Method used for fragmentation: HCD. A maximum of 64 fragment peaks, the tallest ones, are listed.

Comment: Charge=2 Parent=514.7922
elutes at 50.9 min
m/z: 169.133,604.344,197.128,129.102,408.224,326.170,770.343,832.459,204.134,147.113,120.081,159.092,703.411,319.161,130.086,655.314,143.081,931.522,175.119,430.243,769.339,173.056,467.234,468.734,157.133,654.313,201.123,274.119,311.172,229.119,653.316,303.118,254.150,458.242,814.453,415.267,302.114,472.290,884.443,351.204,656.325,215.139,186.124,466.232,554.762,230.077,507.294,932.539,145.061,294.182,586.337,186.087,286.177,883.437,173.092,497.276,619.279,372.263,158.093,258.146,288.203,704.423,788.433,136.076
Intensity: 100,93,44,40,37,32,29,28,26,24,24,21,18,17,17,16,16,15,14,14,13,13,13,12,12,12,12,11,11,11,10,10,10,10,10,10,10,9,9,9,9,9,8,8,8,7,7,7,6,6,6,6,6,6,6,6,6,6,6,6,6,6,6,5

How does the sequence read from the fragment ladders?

The precursor's neutral mass is 1027.570 Da, given m/z 514.7922 and charge 2+.

y series | from C-terminus | start H2O + H+ (19.018):
y1 147.113: +128.095 = K
y2 294.182: +147.069 = F
y3 351.204: +57.022 = G
y4 408.224: +57.020 = G
y5 507.294: +99.070 = V
y6 604.344: +97.050 = P
y7 703.411: +99.067 = V
y8 832.459: +129.048 = E
y9 931.522: +99.063 = V
Final y -> MH+: 97.06 = P

The b ions, taken from the N-terminus, build up from a proton (1.007):
b2 197.128: +196.121 = a gap consistent with P + V
b3 326.170: +129.042 = E

Assigned peptide PVEVPVGGFK, theoretical mass 1027.570 Da.

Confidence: 99%
Peak annotations: Imm-F at 120.081, y1-H2O at 129.102, y1-NH3 at 130.086, y1 at 147.113, a2 at 169.133, b2 at 197.128, VE-CO internal at 201.123, VE internal at 229.119, y5++ at 254.150, y2 at 294.182, PVGG internal at 311.172, b3 at 326.170, y3 at 351.204, y4 at 408.224, PVGGF internal at 458.242, y5 at 507.294, y6 at 604.344, y7 at 703.411, y8-H2O at 814.453, y8 at 832.459, y9 at 931.522